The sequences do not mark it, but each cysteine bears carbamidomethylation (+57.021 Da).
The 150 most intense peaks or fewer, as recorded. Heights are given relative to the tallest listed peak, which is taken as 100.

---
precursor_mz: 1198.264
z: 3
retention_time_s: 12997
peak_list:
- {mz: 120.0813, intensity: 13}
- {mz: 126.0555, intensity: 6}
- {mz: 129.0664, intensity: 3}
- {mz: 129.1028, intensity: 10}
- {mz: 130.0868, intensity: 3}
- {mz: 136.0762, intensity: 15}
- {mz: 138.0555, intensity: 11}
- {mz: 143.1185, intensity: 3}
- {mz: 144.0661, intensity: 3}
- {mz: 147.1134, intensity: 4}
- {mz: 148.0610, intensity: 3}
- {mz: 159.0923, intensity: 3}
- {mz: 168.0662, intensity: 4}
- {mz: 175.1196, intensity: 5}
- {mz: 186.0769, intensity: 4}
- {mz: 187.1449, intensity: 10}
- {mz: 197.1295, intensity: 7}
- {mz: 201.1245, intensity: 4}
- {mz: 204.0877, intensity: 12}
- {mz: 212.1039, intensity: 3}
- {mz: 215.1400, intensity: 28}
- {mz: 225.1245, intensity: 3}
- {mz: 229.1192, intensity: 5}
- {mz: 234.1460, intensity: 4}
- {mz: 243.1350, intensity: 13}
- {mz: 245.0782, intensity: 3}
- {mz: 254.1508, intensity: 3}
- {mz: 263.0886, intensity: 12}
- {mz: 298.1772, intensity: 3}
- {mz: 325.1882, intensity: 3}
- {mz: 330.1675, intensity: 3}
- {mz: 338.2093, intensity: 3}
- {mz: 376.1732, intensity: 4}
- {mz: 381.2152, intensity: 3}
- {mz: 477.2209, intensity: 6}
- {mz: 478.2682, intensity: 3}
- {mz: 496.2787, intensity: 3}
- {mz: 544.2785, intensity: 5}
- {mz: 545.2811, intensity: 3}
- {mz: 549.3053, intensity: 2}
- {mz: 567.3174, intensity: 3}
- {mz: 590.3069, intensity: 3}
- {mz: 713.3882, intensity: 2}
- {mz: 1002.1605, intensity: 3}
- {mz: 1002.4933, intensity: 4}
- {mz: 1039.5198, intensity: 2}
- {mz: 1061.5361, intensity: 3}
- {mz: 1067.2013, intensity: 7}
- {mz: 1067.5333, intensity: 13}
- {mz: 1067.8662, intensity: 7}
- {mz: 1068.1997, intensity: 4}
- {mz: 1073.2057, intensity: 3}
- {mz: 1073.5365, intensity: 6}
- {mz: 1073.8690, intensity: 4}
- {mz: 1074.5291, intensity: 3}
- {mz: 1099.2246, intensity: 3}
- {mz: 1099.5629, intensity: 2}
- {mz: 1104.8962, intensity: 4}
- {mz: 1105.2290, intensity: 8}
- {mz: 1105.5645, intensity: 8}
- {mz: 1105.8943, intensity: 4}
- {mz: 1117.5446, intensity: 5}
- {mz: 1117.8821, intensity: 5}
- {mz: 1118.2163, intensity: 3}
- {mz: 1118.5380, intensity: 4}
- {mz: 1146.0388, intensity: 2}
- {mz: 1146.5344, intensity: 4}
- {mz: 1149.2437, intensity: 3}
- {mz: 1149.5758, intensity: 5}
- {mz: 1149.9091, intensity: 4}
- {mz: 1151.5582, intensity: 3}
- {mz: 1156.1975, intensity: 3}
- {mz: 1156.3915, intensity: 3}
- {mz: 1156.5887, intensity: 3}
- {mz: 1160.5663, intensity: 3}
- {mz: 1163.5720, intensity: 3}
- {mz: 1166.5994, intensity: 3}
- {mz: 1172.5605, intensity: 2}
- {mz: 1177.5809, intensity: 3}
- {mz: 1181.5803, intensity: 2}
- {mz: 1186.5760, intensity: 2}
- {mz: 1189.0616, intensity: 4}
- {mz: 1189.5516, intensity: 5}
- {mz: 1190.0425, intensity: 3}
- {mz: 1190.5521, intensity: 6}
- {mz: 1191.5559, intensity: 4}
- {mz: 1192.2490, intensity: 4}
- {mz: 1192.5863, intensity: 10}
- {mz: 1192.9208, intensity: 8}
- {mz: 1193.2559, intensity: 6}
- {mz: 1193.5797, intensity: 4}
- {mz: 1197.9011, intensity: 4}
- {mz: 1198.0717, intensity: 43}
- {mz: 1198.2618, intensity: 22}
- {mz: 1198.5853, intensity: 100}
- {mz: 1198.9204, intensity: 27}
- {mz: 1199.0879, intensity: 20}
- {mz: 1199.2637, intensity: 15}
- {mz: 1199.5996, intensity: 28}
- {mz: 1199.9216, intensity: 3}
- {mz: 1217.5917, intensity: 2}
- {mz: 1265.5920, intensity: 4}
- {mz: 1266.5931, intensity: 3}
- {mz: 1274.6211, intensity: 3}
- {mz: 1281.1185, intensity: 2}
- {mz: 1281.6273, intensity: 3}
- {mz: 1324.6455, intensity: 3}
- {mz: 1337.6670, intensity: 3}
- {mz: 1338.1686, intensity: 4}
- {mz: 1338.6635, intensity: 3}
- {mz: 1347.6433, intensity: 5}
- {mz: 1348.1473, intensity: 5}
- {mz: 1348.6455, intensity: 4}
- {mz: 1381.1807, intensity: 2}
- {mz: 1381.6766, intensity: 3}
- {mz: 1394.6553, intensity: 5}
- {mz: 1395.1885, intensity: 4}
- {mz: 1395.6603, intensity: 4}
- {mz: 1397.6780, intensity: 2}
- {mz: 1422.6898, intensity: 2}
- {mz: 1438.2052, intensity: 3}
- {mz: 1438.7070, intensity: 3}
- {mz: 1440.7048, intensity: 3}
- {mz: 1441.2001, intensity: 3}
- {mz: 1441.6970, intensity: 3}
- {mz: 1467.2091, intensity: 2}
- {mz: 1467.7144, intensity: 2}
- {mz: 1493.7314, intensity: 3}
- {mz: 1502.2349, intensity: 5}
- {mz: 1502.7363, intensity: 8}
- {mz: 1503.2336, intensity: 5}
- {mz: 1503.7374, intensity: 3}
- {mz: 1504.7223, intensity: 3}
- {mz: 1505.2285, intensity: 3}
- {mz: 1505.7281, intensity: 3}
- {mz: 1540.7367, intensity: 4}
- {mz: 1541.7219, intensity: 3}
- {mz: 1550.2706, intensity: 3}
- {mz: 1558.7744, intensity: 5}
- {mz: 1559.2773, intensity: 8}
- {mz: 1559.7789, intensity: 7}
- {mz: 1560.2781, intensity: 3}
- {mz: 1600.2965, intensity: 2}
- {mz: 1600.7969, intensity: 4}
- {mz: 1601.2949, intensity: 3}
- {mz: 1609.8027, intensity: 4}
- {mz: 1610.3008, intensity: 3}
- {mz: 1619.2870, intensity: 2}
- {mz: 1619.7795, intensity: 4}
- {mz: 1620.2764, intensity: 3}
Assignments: 148.0610 -> y1 | 263.0886 -> y2 | 376.1732 -> y3 | 477.2209 -> y4 | 590.3069 -> y5 | 1347.6433 -> y25++ | 1440.7048 -> y27++ | 1504.7223 -> y28++ | 1619.2870 -> y31++ | 1117.5446 -> y32+++ | 243.1350 -> b2 | 713.3882 -> b7 | 1281.1185 -> b24++ | 1337.6670 -> b25++ | 1438.2052 -> b27++ | 1502.2349 -> b29++ | 1558.7744 -> b30++ | 245.0782 -> y2-H2O | 225.1245 -> b2-H2O | 338.2093 -> b3-H2O | 496.2787 -> b5-H2O | 567.3174 -> b6-H2O | 1493.7314 -> b29-NH3++ | 1550.2706 -> b30-NH3++ | 1600.2965 -> b31-H2O++ | 215.1400 -> a2 | 1192.2490 -> parent-H2O+++ | 1198.2618 -> parent+++ | 330.1675 -> int(TVE) | 1117.8821 -> y32+++ iso1 | 1118.2163 -> y32+++ iso2 | 1192.5863 -> parent-H2O+++ iso1 | 1192.9208 -> parent-H2O+++ iso2 | 1193.2559 -> parent-H2O+++ iso3 | 1281.6273 -> b24++ iso1 | 1338.1686 -> b25++ iso1 | 1338.6635 -> b25++ iso2 | 1348.1473 -> y25++ iso1 | 1348.6455 -> y25++ iso2 | 1438.7070 -> b27++ iso1 | 1441.2001 -> y27++ iso1 | 1441.6970 -> y27++ iso2 | 1502.7363 -> b29++ iso1 | 1503.2336 -> b29++ iso2 | 1503.7374 -> b29++ iso3 | 1505.2285 -> y28++ iso1 | 1505.7281 -> y28++ iso2 | 1559.2773 -> b30++ iso1 | 1559.7789 -> b30++ iso2 | 1560.2781 -> b30++ iso3 | 1600.7969 -> b31-H2O++ iso1 | 1601.2949 -> b31-H2O++ iso2 | 1619.7795 -> y31++ iso1 | 1620.2764 -> y31++ iso2
Peptide: EILGTAQSVGCTVEGRPPHDLIDDINSGALTIDE
Conf.: 90%
Lower-ranked matches: nothing close
Formula: C151H246N42O57S
Calculated monoisotopic mass: 3591.7363 Da
Order not fixed by the main ion series: E1-I2, G4-A6, S8-V9, G10-D24, N26-S27, G28-A29

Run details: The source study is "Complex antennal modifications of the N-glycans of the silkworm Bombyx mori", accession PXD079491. Sample: Bombyx mori. Recorded for this sample: extract: HILIC glycopeptide enrichment, trypsin in-solution digest. The enzyme used for digestion was trypsin. The instrument in this experiment was Q Exactive HF; ions were fragmented by HCD.